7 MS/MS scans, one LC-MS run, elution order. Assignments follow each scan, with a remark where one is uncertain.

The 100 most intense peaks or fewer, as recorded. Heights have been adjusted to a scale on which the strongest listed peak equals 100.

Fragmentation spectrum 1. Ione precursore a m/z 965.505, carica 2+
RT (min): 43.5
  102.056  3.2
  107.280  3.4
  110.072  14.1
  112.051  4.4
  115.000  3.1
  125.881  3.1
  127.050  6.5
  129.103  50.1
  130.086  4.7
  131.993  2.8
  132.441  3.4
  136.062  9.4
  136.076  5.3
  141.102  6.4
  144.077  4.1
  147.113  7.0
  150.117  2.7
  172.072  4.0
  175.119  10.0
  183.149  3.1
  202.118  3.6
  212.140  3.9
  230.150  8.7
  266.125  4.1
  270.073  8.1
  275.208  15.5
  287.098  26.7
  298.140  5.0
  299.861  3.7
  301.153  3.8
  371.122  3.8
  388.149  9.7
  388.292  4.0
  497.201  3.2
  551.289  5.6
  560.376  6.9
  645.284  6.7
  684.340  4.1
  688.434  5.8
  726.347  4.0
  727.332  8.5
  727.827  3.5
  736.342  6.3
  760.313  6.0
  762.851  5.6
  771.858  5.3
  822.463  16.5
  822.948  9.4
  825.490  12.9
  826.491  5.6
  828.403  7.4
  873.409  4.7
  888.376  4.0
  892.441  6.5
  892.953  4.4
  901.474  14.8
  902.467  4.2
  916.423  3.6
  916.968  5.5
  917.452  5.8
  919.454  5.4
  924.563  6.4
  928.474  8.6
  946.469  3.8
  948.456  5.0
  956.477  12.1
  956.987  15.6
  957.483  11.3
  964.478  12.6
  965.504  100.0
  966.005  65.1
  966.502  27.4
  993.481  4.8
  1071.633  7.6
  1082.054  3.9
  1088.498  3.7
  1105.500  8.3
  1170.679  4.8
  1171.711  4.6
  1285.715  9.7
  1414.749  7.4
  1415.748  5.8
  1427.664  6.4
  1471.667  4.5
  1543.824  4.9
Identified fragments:
- 147.11: y1
- 275.21: y2
- 388.29: y3
- 560.38: y5
- 688.43: y6
- 825.49: y7
- 924.56: y8
- 1071.63: y9
- 1170.68: y10
- 1285.72: y11
- 1414.75: y12
- 822.46: y14^2
- 172.07: b1
- 287.10: b2
- 388.15: b3
- 645.28: b5
- 760.31: b6
- 1105.50: b9
- 1471.67: b12
- 736.34: b12^2
- 771.86: b13^2
- 828.40: b14^2
- 892.44: b15^2
- 129.10: y1-H2O
- 130.09: y1-NH3
- 270.07: b2-NH3
- 371.12: b3-NH3
- 1088.50: b9-NH3
- 727.33: b12-H2O^2
- 762.85: b13-H2O^2
- 144.08: a1
- 956.99: parent-NH3^2
- 965.50: parent^2
- 212.14: int TK-H2O
- 230.15: int TK
- 266.13: int HQ
- 102.06: immonium E
- 110.07: immonium H
- 727.83: b12-H2O^2 M+1
- 826.49: y7 M+1
- 957.48: parent-NH3^2 M+1
- 966.01: parent^2 M+1
- 966.50: parent^2 M+2
- 1415.75: y12 M+1
Suggested sequence: (+57.02)-NDTKEDVFVHQTAIKK (80%); else anything else (20%)

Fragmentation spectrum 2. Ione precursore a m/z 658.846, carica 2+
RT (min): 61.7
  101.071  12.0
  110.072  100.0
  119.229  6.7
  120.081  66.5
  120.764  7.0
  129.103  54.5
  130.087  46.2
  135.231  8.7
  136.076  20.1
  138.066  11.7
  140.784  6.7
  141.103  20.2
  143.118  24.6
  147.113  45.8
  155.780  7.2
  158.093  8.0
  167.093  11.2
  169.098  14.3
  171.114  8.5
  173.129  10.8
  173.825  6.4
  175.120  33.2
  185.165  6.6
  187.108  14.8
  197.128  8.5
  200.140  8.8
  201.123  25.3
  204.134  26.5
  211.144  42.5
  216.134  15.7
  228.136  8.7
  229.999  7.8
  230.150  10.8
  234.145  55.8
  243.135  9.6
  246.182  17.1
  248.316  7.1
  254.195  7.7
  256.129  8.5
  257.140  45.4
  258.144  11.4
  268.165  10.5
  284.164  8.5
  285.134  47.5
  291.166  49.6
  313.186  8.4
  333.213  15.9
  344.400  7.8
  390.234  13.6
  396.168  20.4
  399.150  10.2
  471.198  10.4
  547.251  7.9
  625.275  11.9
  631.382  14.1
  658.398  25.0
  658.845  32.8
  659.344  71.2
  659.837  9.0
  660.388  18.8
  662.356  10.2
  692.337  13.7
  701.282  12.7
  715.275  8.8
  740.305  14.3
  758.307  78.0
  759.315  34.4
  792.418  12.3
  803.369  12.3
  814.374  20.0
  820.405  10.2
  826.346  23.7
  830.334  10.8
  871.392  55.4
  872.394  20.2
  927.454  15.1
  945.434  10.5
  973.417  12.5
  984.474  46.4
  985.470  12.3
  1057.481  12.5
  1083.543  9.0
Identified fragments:
- 147.11: y1
- 234.15: y2
- 333.21: y3
- 285.13: b2
- 471.20: b3
- 758.31: b6
- 871.39: b7
- 984.47: b8
- 1083.54: b9
- 129.10: y1-H2O
- 130.09: y1-NH3
- 216.13: y2-H2O
- 625.28: b5-H2O
- 740.31: b6-H2O
- 257.14: a2
- 658.85: parent^2
- 169.10: int VS-H2O
- 187.11: int VS
- 110.07: immonium H
- 120.08: immonium F
- 258.14: a2 M+1
- 759.32: b6 M+1
- 872.39: b7 M+1
- 985.47: b8 M+1
Suggested sequence: HFE(+57.02)ATDILVSK (65%); else HFEATD(+57.02)ILVSK (5%); else anything else (30%)
Localization is not certain.

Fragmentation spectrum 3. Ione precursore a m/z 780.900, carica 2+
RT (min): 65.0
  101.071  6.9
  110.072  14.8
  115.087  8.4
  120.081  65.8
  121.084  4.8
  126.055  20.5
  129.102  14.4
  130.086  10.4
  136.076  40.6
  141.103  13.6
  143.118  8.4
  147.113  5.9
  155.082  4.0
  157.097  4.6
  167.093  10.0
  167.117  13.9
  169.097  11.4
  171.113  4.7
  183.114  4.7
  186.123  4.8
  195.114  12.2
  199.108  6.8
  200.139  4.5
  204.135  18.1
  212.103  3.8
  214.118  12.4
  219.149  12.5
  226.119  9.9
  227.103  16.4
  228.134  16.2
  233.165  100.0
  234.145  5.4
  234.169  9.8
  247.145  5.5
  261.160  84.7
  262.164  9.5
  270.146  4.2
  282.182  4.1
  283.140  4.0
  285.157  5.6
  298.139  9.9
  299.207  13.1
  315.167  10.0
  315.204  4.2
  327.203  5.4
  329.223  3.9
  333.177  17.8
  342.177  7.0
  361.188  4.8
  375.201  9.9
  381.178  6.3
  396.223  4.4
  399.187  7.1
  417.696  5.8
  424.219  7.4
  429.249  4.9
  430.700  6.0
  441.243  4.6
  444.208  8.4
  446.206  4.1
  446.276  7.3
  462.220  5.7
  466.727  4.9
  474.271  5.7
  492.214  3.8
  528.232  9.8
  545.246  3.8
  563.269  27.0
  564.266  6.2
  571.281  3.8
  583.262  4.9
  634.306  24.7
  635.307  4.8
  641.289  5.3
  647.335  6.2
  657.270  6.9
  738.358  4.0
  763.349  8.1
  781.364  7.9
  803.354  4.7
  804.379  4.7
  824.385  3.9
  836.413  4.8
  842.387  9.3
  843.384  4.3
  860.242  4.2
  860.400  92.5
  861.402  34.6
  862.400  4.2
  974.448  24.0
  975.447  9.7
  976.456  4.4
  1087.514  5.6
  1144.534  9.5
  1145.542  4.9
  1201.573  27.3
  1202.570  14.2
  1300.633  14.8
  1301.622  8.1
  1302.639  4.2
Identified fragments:
- 147.11: y1
- 333.18: y2
- 462.22: y3
- 563.27: y4
- 634.31: y5
- 763.35: y6
- 860.40: y7
- 430.70: y7^2
- 974.45: y8
- 1087.51: y9
- 1201.57: y11
- 1300.63: y12
- 261.16: b2
- 474.27: b5
- 129.10: y1-H2O
- 130.09: y1-NH3
- 315.17: y2-H2O
- 444.21: y3-H2O
- 842.39: y7-H2O
- 233.17: a2
- 446.28: a5
- 143.12: int GL-CO
- 157.10: int VG
- 171.11: int GL
- 199.11: int PE-CO
- 200.14: int LN-CO
- 212.10: int NP
- 214.12: int VGG
- 219.15: int FV-CO
- 227.10: int PE
- 228.13: int LN
- 247.15: int FV
- 285.16: int GLN
- 298.14: int PEA
- 327.20: int VGGL
- 342.18: int GGLN
- 361.19: int FVGG
- 399.19: int PEAT
- 528.23: int PEATE
- 120.08: immonium F
- 121.08: immonium F M+1
- 234.17: a2 M+1
- 262.16: b2 M+1
- 635.31: y5 M+1
- 843.38: y7-H2O M+1
- 861.40: y7 M+1
- 862.40: y7 M+2
- 975.45: y8 M+1
- 976.46: y8 M+2
- 1202.57: y11 M+1
Suggested sequence: IFVGGLNPEATEE(+57.02)K (70%); else anything else (30%)

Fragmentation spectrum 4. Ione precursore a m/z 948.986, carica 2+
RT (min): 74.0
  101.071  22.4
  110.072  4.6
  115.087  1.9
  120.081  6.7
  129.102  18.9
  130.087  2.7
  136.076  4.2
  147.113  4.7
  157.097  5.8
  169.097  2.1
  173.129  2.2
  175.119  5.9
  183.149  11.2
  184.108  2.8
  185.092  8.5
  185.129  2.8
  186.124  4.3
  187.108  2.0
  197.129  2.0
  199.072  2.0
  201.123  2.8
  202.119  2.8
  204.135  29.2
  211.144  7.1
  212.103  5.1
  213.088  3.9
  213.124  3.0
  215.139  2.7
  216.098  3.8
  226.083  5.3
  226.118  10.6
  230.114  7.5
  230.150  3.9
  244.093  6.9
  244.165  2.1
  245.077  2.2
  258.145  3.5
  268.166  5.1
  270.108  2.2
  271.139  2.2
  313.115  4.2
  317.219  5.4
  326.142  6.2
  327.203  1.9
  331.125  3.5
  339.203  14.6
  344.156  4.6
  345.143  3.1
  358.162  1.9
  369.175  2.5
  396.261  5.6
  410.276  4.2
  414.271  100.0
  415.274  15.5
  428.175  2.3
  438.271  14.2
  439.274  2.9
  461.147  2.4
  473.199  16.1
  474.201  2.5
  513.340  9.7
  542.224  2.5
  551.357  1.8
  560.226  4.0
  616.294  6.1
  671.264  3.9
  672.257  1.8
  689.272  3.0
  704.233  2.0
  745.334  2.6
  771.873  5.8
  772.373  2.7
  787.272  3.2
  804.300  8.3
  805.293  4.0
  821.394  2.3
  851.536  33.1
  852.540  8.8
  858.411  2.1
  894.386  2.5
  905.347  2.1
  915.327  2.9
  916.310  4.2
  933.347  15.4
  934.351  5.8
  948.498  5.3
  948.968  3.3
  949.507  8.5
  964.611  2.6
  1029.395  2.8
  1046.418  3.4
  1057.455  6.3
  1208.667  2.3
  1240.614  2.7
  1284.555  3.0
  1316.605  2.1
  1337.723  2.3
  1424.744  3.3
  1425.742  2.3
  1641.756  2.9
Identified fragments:
- 147.11: y1
- 204.14: y2
- 317.22: y3
- 414.27: y4
- 513.34: y5
- 851.54: y8
- 964.61: y9
- 1337.72: y12
- 230.11: b2
- 344.16: b3
- 473.20: b4
- 560.23: b5
- 689.27: b6
- 804.30: b7
- 933.35: b8
- 1046.42: b9
- 129.10: y1-H2O
- 130.09: y1-NH3
- 186.12: y2-H2O
- 187.11: y2-NH3
- 396.26: y4-H2O
- 212.10: b2-H2O
- 326.14: b3-H2O
- 542.22: b5-H2O
- 671.26: b6-H2O
- 672.26: b6-NH3
- 787.27: b7-NH3
- 915.33: b8-H2O
- 916.31: b8-NH3
- 1029.40: b9-NH3
- 101.07: a1
- 202.12: a2
- 905.35: a8
- 183.15: int IP-CO
- 197.13: int VP
- 211.14: int IP
- 216.10: int TN
- 226.08: int NE-H2O
- 226.12: int PQ
- 244.09: int NE
- 245.08: int ED
- 268.17: int PIG
- 313.12: int NES-H2O
- 331.13: int NES
- 339.20: int IPQ
- 345.14: int TNE
- 358.16: int DEI
- 438.27: int PQLV
- 415.27: y4 M+1
- 439.27: int PQLV M+1
- 474.20: b4 M+1
- 852.54: y8 M+1
- 934.35: b8 M+1
Suggested sequence: (+57.02)-ATNESEDEIPQLVPIGK (70%); else anything else (30%)

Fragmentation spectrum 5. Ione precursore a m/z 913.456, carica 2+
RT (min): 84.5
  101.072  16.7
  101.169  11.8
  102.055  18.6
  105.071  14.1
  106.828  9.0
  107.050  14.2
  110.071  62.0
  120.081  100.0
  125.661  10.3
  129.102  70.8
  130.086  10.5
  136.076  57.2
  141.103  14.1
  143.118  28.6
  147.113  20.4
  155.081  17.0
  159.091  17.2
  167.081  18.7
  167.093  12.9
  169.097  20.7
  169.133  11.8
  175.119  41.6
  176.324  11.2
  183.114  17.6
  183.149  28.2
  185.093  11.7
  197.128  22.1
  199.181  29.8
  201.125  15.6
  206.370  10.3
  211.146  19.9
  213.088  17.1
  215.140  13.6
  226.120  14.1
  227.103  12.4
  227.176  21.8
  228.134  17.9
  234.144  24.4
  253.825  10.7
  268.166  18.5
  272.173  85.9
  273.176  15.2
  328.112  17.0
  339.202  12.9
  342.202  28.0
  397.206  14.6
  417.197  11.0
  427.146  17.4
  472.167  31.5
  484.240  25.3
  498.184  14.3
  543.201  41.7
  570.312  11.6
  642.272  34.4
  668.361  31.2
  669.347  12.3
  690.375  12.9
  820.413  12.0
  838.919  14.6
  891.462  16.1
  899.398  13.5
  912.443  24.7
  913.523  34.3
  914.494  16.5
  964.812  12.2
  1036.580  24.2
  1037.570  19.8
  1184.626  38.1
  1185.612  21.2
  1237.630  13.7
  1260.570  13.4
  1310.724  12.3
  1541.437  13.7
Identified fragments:
- 147.11: y1
- 234.14: y2
- 397.21: y3
- 484.24: y4
- 668.36: y6
- 1037.57: y9
- 1184.63: y10
- 472.17: b4
- 543.20: b5
- 642.27: b6
- 129.10: y1-H2O
- 130.09: y1-NH3
- 328.11: int PDD
- 101.07: immonium Q
- 120.08: immonium F
- 136.08: immonium Y
Suggested sequence: (+57.02)-SPDDAVFQQIALSYSK (50%); else SPDD(+57.02)AVFQQIALSYSK (10%); else SPD(+57.02)DAVFQQIALSYSK (10%); else anything else (30%)
Localization is not certain.

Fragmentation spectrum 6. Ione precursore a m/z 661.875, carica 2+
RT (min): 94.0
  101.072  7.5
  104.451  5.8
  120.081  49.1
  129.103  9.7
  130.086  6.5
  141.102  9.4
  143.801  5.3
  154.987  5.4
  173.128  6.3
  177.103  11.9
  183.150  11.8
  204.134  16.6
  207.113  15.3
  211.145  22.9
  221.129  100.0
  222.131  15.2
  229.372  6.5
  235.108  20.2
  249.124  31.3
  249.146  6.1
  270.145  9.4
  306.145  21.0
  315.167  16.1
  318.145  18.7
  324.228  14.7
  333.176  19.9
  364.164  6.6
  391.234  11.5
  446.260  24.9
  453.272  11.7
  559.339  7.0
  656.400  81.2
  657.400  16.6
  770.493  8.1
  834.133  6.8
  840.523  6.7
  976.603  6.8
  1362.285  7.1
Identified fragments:
- 333.18: y2
- 446.26: y3
- 559.34: y4
- 656.40: y5
- 840.52: y7
- 249.12: b2
- 129.10: y1-H2O
- 130.09: y1-NH3
- 315.17: y2-H2O
- 318.15: b3-H2O
- 221.13: a2
- 183.15: int IP-CO
- 207.11: int FS-CO
- 211.15: int IP
- 235.11: int FS
- 306.15: int SFA
- 324.23: int IPL
- 120.08: immonium F
- 222.13: a2 M+1
- 657.40: y5 M+1
Suggested sequence: TFSFAIPLIE(+57.02)K (65%); else TFSFAIPLIEK(+57.02) (10%); else anything else (25%)
Localization is not certain.

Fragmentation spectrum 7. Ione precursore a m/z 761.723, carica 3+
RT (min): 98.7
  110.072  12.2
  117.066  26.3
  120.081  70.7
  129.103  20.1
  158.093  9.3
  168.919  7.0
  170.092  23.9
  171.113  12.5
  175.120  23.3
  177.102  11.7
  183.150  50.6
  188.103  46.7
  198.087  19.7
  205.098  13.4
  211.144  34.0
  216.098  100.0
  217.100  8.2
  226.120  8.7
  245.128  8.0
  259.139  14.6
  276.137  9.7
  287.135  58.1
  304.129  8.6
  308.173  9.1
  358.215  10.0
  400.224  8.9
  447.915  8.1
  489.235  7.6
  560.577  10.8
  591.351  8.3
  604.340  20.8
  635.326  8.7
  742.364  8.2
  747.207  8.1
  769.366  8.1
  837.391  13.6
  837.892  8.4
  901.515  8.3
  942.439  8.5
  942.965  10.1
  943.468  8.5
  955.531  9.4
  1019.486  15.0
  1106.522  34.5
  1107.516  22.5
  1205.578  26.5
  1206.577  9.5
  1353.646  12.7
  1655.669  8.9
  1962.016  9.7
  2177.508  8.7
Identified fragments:
- 175.12: y1
- 604.34: y5
- 1019.49: y8
- 1106.52: y9
- 1205.58: y10
- 837.39: y14^2
- 216.10: b2
- 287.14: b3
- 400.22: b4
- 158.09: y1-NH3
- 198.09: b2-H2O
- 117.07: a1
- 188.10: a2
- 259.14: a3
- 183.15: int LP-CO
- 211.14: int LP
- 358.22: int PIF
- 120.08: immonium F
- 217.10: b2 M+1
- 837.89: y14^2 M+1
- 1107.52: y9 M+1
- 1206.58: y10 M+1
Suggested sequence: (+57.02)-SAALPIFSSFVSNWDEATKR (40%); else anything else (60%)

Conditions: The study covers Escherichia coli and Homo sapiens. The sample was digested using trypsin. Note that fragmentation was by HCD.